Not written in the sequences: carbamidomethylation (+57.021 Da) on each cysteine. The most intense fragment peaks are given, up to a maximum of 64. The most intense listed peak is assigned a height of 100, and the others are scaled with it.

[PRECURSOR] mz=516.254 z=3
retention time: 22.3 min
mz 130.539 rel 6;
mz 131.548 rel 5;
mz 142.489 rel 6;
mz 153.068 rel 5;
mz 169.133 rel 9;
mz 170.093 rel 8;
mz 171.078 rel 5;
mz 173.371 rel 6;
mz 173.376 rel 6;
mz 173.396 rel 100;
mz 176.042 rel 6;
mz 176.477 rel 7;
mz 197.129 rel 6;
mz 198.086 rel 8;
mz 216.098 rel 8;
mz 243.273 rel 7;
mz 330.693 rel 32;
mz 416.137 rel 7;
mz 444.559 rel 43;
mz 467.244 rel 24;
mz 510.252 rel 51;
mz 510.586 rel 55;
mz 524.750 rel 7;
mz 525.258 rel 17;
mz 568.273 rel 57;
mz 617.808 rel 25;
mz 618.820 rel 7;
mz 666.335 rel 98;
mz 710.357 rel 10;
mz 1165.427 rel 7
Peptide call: QSPVSDGTDSRLER (confidence 0.90)
Modified residues: none | Monoisotopic mass: 1545.7383 Da | Explained intensity: 66% | Source protein: Cysteine--tRNA ligase (cysS1, A0A0D8FWK9) | Protein's organism: Ferrimicrobium acidiphilum | Residues the ladder does not order: Q1-S2, G7-D9, S10-R14
Annotation: [(169.13, "internal-PV-CO"), (197.13, "internal-PV"), (198.09, "b2-H2O"), (216.10, "b2"), (330.69, "y5²⁺"), (444.56, "y12³⁺"), (467.24, "y8²⁺"), (510.25, "p-H2O³⁺"), (510.59, "p-NH3³⁺"), (524.75, "y9²⁺"), (568.27, "y10²⁺"), (617.81, "y11²⁺"), (666.34, "y12²⁺")]

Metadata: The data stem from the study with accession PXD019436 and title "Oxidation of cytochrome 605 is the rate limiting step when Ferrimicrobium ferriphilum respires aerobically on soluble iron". The origin of the sample is Ferrimicrobium acidiphilum DSM 19497. The sample: run type: fraction series; strain: DSM 19497; material: cells; fraction: basic reverse phase fraction 02. Digestion of the proteins employed trypsin. These are HCD spectra acquired on Orbitrap Fusion.